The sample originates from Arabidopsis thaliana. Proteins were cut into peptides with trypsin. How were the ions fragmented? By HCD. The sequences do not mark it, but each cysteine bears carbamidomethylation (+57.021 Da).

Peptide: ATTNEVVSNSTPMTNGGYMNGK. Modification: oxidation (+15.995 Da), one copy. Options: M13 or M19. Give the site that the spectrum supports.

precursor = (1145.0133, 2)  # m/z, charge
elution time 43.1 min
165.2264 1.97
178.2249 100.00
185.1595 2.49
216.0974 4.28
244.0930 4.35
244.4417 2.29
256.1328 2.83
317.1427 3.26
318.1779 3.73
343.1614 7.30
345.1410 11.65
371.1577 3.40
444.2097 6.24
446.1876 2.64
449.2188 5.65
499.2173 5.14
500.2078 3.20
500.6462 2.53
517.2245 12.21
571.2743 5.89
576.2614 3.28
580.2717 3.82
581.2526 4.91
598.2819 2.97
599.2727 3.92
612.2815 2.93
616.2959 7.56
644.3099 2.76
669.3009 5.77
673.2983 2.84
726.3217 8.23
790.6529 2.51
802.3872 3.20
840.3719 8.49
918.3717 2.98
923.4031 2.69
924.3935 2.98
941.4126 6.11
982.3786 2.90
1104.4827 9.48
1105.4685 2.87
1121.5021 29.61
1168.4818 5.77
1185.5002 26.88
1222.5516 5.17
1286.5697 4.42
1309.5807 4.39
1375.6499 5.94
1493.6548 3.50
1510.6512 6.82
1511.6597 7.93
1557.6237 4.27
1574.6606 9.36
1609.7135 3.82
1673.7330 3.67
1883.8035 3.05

y7 at 726.3217, y8 at 840.3719 and y9 at 941.4126: consistent with M13, not with M19. So it is M13: ATTNEVVSNSTPM(ox)TNGGYMNGK.

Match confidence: high
What each peak is: [(1121.5021, "y11-CH4SO"), (1185.5002, "y11"), (517.2245, "b5"), (345.1410, "internal TNE"), (1574.6606, "y15"), (840.3719, "y8"), (726.3217, "y7"), (1511.6597, "y15-CH4SO M+1"), (616.2959, "b6"), (343.1614, "internal NEV"), (1510.6512, "y15-CH4SO"), (444.2097, "internal TNEV"), (941.4126, "y9"), (669.3009, "y6"), (1168.4818, "y11-NH3"), (449.2188, "y4"), (1222.5516, "y12-CH4SO"), (499.2173, "b5-H2O"), (1286.5697, "y12"), (1309.5807, "y13-CH4SO"), (1557.6237, "y15-NH3"), (599.2727, "b6-NH3"), (318.1779, "y3"), (1673.7330, "y16"), (371.1577, "b4-NH3"), (802.3872, "b8"), (500.2078, "b5-NH3"), (1883.8035, "y18-H2O"), (924.3935, "y9-NH3"), (598.2819, "b6-H2O"), (612.2815, "y5"), (256.1328, "b3-H2O"), (923.4031, "y9-H2O"), (446.1876, "internal TTNE")]